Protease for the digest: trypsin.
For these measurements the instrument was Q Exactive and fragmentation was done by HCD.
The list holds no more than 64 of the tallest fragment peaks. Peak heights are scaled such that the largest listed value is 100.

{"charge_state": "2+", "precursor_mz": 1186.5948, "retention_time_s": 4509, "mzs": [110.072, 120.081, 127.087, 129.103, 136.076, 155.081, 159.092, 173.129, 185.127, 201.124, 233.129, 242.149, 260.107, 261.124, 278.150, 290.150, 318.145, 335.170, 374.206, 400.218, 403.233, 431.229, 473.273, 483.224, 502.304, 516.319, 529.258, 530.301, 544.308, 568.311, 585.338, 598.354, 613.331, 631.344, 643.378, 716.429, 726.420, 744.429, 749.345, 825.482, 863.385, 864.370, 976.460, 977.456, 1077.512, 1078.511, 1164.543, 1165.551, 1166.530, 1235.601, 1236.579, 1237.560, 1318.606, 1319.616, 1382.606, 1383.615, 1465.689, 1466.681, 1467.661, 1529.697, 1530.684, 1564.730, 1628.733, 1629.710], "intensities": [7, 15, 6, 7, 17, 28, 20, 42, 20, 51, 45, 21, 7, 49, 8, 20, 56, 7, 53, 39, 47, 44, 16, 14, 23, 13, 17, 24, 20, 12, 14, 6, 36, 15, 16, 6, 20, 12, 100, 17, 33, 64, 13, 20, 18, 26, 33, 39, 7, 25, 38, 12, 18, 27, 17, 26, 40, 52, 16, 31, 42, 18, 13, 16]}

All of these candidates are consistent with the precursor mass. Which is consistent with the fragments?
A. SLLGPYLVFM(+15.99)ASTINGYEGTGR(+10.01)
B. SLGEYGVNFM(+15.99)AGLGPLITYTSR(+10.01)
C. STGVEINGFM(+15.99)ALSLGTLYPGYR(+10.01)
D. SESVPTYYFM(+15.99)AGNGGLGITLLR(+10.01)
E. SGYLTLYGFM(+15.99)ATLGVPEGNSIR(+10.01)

SLLGPYLVFM(+15.99)ASTINGYEGTGR(+10.01), option A.

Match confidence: 0.99
Fragment annotation: 185.127 = y1; 242.149 = y2; 400.218 = y4; 529.258 = y5; 749.345 = y7; 863.385 = y8; 976.460 = y9; 1077.512 = y10; 1164.543 = y11; 1235.601 = y12; 1382.606 = y13; 1529.697 = y14; 1628.733 = y15; 201.124 = b2; 631.344 = b6; 744.429 = b7; 1465.689 = y14-CH4SO; 613.331 = b6-H2O; 726.420 = b7-H2O; 825.482 = b8-H2O; 173.129 = a2; 716.429 = a7; 318.145 = int GPY; 374.206 = int PYL; 431.229 = int LGPY; 473.273 = int PYLV; 120.081 = immonium F; 136.076 = immonium Y; 1165.551 = y11 iso1; 1383.615 = y13 iso1; 1466.681 = y14-CH4SO iso1